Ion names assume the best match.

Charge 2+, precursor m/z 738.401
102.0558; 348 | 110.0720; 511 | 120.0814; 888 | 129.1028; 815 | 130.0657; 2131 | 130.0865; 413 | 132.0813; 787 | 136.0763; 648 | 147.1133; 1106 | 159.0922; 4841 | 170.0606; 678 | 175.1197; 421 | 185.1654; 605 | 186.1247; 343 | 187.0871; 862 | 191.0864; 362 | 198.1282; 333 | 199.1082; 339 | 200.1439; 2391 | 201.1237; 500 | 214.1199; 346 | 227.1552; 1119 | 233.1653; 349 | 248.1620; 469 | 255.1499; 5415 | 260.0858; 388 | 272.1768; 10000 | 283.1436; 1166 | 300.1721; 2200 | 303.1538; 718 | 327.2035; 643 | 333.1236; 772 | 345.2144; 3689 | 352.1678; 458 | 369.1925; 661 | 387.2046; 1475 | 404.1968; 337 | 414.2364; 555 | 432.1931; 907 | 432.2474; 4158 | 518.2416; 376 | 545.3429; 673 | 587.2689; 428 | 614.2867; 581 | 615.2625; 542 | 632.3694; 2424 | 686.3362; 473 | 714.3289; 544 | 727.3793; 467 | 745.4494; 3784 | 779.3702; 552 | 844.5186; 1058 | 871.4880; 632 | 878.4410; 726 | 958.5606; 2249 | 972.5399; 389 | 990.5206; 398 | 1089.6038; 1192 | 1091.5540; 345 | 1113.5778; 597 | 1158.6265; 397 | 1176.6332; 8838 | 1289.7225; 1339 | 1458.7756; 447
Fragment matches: 147.11 -> y1; 248.16 -> y2; 345.21 -> y3; 432.25 -> y4; 632.37 -> y6; 745.45 -> y7; 844.52 -> y8; 958.56 -> y9; 1089.60 -> y10; 1176.63 -> y11; 1289.72 -> y12; 300.17 -> b2; 387.20 -> b3; 518.24 -> b4; 129.10 -> y1-H2O; 130.09 -> y1-NH3; 327.20 -> y3-H2O; 414.24 -> y4-H2O; 1158.63 -> y11-H2O; 369.19 -> b3-H2O; 615.26 -> b5-NH3; 714.33 -> b6-NH3; 1113.58 -> b10-H2O; 272.18 -> a2; 186.12 -> NV-CO internal; 199.11 -> PT internal; 201.12 -> LS internal; 214.12 -> NV internal; 333.12 -> SMN internal; 432.19 -> SMNV internal; 159.09 -> Imm-W
Proposed sequence: WLSMNVLSISPTK
Conf.: near certain, 99%
Modified residues: none
Molecular formula: C67H110N16O19S
Cleavages seen: 11 of 12
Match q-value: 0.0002
Protein: Inosamine-phosphate amidinotransferase 1 (strB1, A0ABY3ZDF8)
Protein positions: 307-319
Species: Streptomyces rimosus
Observed mass: 1474.787 Da
Order not fixed by the main ion series: S8-I9

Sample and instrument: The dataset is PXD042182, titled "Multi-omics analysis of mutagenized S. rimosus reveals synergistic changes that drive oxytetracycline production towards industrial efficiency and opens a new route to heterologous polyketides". Sample species: Streptomyces rimosus subsp. rimosus. Experimental condition: material: cells. Proteins were cut into peptides with trypsin. Spectra from Q Exactive HF. These are deconvoluted peaks, so an ion of higher charge, the precursor included, can appear at its 1+ m/z.